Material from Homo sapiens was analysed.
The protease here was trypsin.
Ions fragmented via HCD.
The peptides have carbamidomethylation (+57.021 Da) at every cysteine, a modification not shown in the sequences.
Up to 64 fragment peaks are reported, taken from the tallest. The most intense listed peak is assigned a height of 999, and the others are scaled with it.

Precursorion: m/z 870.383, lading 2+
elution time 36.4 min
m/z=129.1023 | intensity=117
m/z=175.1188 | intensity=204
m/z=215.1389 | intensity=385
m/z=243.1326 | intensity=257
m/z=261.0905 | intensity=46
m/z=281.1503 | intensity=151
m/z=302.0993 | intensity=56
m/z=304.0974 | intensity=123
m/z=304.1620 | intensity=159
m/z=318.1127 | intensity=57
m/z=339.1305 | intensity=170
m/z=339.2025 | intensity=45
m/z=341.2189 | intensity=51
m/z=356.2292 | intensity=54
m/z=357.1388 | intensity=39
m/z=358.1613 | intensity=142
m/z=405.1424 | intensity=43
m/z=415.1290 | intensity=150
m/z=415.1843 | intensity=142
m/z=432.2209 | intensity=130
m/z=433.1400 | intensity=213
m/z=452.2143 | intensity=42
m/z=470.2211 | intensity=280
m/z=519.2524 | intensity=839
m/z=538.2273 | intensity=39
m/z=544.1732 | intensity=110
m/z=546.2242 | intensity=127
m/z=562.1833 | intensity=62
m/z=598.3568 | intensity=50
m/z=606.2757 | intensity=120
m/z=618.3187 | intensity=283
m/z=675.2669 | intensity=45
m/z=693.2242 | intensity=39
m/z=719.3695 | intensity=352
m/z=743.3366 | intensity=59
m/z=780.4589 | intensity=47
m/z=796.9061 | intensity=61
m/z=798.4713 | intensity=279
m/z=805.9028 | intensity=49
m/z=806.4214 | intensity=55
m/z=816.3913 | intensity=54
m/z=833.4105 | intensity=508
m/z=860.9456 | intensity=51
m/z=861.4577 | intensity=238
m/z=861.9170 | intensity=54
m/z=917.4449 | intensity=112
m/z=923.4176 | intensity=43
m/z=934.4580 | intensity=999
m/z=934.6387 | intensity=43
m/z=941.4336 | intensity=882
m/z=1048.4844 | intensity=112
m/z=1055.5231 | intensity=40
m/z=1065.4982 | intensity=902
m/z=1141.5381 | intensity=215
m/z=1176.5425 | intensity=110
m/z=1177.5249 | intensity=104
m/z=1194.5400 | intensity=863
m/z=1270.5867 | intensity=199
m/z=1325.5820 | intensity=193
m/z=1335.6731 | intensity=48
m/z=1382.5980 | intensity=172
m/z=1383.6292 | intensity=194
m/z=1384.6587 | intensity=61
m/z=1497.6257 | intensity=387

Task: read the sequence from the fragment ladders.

Precursor m/z = 870.383, charge = 2+, neutral mass = 1738.751 Da.

y series, C-terminal residue first, counted from water plus a proton (19.018):
y1 175.1188: +156.1010 = R
y2 304.1620: +129.0432 = E
y3 432.2209: +128.0589 = Q
y4 519.2524: +87.0315 = S
y5 618.3187: +99.0663 = V
y6 719.3695: +101.0508 = T
y7 833.4105: +114.0410 = N
y8 934.4580: +101.0475 = T
y9 1065.4982: +131.0402 = M
y10 1194.5400: +129.0418 = E
y11 1325.5820: +131.0420 = M
y12 1382.5980: +57.0160 = G
y13 1497.6257: +115.0277 = possibly D
Step from the last y ion to MH+: 242.13 = a gap consistent with E + L/I, or K + N

b series, N-terminal end first, starting from the mass of a proton (1.007):
b2 243.1326: +242.1253 = a gap consistent with E + L/I, or K + N
b3 358.1613: +115.0287 = possibly D
b4 415.1843: +57.0230 = G
b5 546.2242: +131.0399 = M
b6 675.2669: +129.0427 = E

Reading, N- to C-terminus: {242.1253}{115.0287}GMEMTNTVSQER (unresolved stretches are given as masses).

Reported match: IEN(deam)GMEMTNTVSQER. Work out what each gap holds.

242.1253: IE, 242.127 by calculation
115.0287: N(deam), 115.027 by calculation
The peptide's calculated mass is 1738.750 Da.

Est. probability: 0.99
Peak labels:
y1	175.1188
a2	215.1389
b2	243.1326
ME internal	261.0905
EN(deam)G internal	302.0993
N(deam)GM internal	304.0974
y2	304.1620
GME internal	318.1127
b3	358.1613
b4	415.1843
y3	432.2209
EN(deam)GM internal	433.1400
y4	519.2524
b5	546.2242
y5	618.3187
b6	675.2669
y6	719.3695
y7-NH3	816.3913
y7	833.4105
y8-NH3	917.4449
y8	934.4580
y9-NH3	1048.4844
y9	1065.4982
y10-H2O	1176.5425
y10-NH3	1177.5249
y10	1194.5400
y11	1325.5820
y12	1382.5980
y13	1497.6257
Looks chimeric with: KNLLESIPTHSDQEK (2+, m/z 869.96): b3 356.2292, b5 598.3568, y5 606.2757, y6 743.3366, b7 798.4713, y8 941.4336, y11 1270.5867